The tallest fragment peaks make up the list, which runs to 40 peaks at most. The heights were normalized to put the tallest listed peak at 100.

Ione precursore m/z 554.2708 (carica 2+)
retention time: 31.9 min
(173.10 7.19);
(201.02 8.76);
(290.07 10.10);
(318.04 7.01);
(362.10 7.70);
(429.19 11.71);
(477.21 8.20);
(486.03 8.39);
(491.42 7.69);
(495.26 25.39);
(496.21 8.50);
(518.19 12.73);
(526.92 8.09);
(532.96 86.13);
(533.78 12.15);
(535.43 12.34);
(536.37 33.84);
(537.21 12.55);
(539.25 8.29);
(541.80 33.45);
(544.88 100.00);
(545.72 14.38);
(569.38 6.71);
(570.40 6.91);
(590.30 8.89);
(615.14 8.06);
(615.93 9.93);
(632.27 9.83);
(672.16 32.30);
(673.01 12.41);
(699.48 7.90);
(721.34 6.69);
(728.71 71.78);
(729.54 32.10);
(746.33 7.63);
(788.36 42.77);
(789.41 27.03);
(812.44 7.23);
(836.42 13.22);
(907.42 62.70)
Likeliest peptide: SIADMEVTNK 99%
Formula: C45H78N12O18S
Calculated monoisotopic mass: 1106.5278 Da
Precursor error: -0.7 ppm
Intensity explained: 29%
Cleavages seen: 5 of 9
Measured neutral mass: 1106.527 Da
Order not shown by the fragments: S1-I2, E6-V7, T8-K10
Peak identities: y3 at 362.10, y5 at 590.30, y6 at 721.34, y7 at 836.42, y8 at 907.42, b2 at 201.02, b5 at 518.19, b7 at 746.33, a2 at 173.10, precursor-H2O(2+) at 544.88

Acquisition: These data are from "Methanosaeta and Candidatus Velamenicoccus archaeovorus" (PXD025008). The sample: run type: fraction series; organism: Methanosaeta and Candidatus Velamenicoccus archaeovorus (enrichment culture); material: cells; medium: methanogenic medium with limonene as carbon source; extract: 10 000 S pellet (10kS cells); fraction: gel slice 01. The protease used was trypsin. Setup: LTQ Orbitrap Velos, CID. Fragment m/z values are accurate only to about 0.5.